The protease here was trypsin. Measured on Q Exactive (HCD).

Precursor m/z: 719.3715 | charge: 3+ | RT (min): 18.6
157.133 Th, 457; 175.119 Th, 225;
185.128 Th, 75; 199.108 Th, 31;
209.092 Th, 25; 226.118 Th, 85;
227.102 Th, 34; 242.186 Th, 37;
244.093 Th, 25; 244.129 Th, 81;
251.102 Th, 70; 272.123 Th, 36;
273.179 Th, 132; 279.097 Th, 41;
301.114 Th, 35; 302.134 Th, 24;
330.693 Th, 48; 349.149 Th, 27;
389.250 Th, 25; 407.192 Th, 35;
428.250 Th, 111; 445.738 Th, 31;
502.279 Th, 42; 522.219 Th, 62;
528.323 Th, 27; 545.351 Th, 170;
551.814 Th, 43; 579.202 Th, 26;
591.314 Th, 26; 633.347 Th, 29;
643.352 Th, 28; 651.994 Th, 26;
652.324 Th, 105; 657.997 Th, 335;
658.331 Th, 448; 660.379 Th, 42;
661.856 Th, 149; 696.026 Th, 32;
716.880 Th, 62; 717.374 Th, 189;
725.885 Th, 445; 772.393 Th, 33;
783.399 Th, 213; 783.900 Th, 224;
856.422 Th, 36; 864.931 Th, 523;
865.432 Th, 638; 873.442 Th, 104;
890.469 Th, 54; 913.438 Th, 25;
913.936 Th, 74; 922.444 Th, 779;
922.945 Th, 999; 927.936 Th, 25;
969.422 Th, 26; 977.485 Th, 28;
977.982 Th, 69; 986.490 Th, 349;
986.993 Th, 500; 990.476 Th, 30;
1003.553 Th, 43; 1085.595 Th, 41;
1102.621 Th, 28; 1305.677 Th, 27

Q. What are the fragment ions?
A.
* 175.119 = y1 +R
* 545.351 = y4 +TIR
* 273.179 = y4^2
* 660.379 = y5 +D
* 330.693 = y5^2
* 890.469 = y7 +TE
* 445.738 = y7^2
* 1003.553 = y8 +I
* 502.279 = y8^2
* 1102.621 = y9 +V
* 551.814 = y9^2
* 633.347 = y10^2 +Y
* 661.856 = y11^2 +G
* 725.885 = y12^2 +Q
* 783.399 = y13^2 +D
* 864.931 = y14^2 +Y
* 922.444 = y15^2 +D
* 986.490 = y16^2 +K
* 657.997 = y16^3
* 185.128 = b2 +AI
* 428.250 = b4 +KD
* 591.314 = b5 +Y
* 913.438 = b16^2
* 528.323 = y4-17
* 643.352 = y5-17
* 772.393 = y6-17
* 873.442 = y7-17
* 1085.595 = y9-17
* 1305.677 = y11-17
* 716.880 = y12-18^2
* 717.374 = y12-17^2
* 856.422 = y14-17^2
* 913.936 = y15-17^2
* 977.485 = y16-18^2
* 977.982 = y16-17^2
* 157.133 = a2
* 242.186 = IK internal
* 244.093 = DQ internal
* 244.129 = KD internal
* 251.102 = DY-28 internal
* 279.097 = DY internal
* 301.114 = DQG internal
* 349.149 = QGY internal
* 407.192 = KDY internal
* 522.219 = KDYD internal
* 658.331 = y16^3 13C
* 783.900 = y13^2 13C
* 865.432 = y14^2 13C
* 922.945 = y15^2 13C
* 986.993 = y16^2 13C

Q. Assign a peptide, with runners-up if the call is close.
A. AIKDYDQGYVITEDTIRR (99%)